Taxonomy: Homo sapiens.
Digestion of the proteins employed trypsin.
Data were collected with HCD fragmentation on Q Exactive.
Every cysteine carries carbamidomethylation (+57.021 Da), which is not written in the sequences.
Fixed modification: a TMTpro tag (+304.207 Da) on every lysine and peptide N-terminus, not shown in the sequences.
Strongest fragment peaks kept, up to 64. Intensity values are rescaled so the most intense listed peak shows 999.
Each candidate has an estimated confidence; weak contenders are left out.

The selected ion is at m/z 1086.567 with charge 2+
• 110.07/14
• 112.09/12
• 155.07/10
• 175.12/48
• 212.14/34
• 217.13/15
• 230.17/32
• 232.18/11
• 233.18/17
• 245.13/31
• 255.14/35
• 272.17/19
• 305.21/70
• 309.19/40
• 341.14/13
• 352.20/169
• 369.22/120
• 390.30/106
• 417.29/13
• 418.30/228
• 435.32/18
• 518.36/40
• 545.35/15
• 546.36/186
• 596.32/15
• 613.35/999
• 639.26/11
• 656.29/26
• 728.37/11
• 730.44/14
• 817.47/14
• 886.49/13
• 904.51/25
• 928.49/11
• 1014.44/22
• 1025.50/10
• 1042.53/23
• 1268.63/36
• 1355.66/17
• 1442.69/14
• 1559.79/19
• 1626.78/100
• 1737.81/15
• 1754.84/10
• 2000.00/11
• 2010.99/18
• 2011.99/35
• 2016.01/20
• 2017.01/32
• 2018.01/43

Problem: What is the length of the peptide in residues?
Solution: 17 residues.

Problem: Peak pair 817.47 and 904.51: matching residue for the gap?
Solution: The residue matching the gap of 87.04 is serine (S), residue mass 87.03.

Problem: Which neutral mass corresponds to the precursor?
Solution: (m/z − 1.00728) × 2 = 2171.119 Da.

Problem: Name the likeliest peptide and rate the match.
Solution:
  LQPSSSPENSLDPFPPR [99%]

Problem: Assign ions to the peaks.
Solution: y1 (175.12), y2 (272.17), y3 (369.22), y5 (613.35), y6 (728.37), y8 (928.49), y9 (1042.53), y11 (1268.63), y12 (1355.66), y13 (1442.69), y15 (1626.78), y16 (1754.84), b1 (418.30), b2 (546.36), b4 (730.44), b5 (817.47), b6 (904.51), b12 (1559.79), y2-NH3 (255.14), y3-NH3 (352.20), y5-NH3 (596.32), y9-NH3 (1025.50), y16-NH3 (1737.81), b6-H2O (886.49), a1 (390.30), a2 (518.36), int. PF-CO (217.13), int. PF (245.13), int. PEN (341.14), int. PENSLD (656.29), Imm-R-NH3 (112.09), whole tag (305.21)

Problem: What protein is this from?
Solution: Ataxin-2-like protein (ATXN2L, Q8WWM7), residues 554 to 570.

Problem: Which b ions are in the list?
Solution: b1, b2, b4, b5, b6 and b12.

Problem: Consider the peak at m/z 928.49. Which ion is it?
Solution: Peak m/z 928.49 -> y8: the last 8 residues (SLDPFPPR), charge 1+.